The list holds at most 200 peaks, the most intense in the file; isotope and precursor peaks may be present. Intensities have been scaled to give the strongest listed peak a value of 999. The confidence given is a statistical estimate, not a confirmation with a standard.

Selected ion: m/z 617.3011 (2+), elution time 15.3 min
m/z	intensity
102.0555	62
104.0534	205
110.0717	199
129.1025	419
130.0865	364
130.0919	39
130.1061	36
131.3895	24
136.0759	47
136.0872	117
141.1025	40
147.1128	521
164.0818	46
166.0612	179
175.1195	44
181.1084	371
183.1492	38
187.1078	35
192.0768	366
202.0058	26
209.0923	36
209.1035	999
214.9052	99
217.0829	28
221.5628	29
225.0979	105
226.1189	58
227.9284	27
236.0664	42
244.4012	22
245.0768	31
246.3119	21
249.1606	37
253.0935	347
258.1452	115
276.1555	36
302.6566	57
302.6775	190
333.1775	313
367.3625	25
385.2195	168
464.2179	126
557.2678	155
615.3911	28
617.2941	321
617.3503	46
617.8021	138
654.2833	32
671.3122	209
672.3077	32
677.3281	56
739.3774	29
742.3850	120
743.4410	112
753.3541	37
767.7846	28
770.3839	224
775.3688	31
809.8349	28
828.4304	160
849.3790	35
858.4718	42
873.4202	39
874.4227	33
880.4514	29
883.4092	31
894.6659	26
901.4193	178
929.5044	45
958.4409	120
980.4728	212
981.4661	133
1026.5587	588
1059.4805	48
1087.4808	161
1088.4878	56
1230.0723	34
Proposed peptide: RLDGDNVMGEK
How sure: very high
Theoretical neutral mass: 1232.5819 Da
Precursor error: +4.6 ppm
Explained intensity: 44%
Bond coverage: 7 of 10
Measured neutral mass: 1232.588 Da
Labelled peaks:
147.1128: y1
276.1555: y2
333.1775: y3
464.2179: y4
677.3281: y6
849.3790: y8
385.2195: b3
557.2678: b5
671.3122: b6
770.3839: b7
901.4193: b8
958.4409: b9
1087.4808: b10
129.1025: y1-H2O
130.0865: y1-NH3
258.1452: y2-H2O
1059.4805: y10-H2O
654.2833: b6-NH3
753.3541: b7-NH3
883.4092: b8-H2O
742.3850: a7
873.4202: a8
617.2941: p++
102.0555: Imm-E
104.0534: Imm-M
130.1061: y1-H2O isotope
874.4227: a8 isotope
1088.4878: b10 isotope
Probably mixed in: AHPADGAGQGLIK (2+, m/z 617.83): b2 209.1035, y8 743.4410, y9 858.4718, y10 929.5044, y11 1026.5587

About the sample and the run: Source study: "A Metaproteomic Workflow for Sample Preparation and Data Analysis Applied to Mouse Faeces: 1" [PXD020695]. Conditions of this sample: organism: mouse gut metagenome; material: faeces. The peptides come from proteins digested with trypsin. Run on Q Exactive HF, fragmented with HCD.